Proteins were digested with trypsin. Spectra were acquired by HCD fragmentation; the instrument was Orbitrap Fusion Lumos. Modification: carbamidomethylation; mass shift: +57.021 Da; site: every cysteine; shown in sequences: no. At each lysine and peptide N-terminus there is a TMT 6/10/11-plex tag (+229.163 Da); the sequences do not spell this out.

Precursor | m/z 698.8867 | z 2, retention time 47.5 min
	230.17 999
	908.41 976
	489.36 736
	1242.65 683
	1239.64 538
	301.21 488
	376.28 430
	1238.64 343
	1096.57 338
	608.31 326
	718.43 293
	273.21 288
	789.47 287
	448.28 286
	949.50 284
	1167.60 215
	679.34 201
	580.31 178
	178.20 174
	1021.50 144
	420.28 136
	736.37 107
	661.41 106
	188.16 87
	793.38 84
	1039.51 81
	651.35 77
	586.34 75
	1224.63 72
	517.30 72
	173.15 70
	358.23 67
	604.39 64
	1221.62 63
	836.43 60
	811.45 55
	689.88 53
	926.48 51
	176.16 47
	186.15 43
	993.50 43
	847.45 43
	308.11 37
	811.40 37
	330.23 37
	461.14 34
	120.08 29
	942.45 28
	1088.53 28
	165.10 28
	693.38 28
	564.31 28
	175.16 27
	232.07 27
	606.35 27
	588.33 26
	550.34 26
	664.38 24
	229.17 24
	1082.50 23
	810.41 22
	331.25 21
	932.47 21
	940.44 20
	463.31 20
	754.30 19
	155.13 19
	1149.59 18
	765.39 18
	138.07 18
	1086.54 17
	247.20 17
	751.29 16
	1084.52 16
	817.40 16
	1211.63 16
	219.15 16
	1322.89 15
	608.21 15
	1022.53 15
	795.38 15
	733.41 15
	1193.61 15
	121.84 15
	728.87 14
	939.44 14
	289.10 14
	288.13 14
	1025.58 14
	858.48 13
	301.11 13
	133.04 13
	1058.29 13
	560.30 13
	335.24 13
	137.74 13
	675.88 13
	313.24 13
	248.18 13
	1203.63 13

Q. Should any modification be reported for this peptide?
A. No, none to report.

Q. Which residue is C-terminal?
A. Lysine (K).

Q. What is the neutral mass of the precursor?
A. Mass (neutral) 1395.759 Da, computed as (m/z − 1.00728) × 2.

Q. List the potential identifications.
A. AFCAGGDIK
P(correct): 99%

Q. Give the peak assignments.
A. whole tag (230.17); b7 (908.41); y2 (489.36); b1 (301.21); y1 (376.28); y8 (1096.57); b3 (608.31); y5 (718.43); a1 (273.21); y6 (789.47); b2 (448.28); y7 (949.50); b4 (679.34); a3 (580.31); b8 (1021.50); a2 (420.28); b5 (736.37); y4 (661.41); b6 (793.38); a4 (651.35); y3 (604.39); parent-H2O²⁺ (689.88); a8 (993.50); int(FC) (308.11); imm(F) (120.08); int(CA) (232.07); y7-NH3 (932.47); a6 (765.39); int(CAG) (289.10); int(AGGD) (301.11); imm(C(cam)) (133.04)
Likely interfering peptide: QLDFNSSK, 2+, precursor 698.89. Ions: y2 (463.31); y3 (550.34); b3 (586.34); y4 (664.38); b4 (733.41); y5 (811.45); b5 (847.45); y6 (926.48)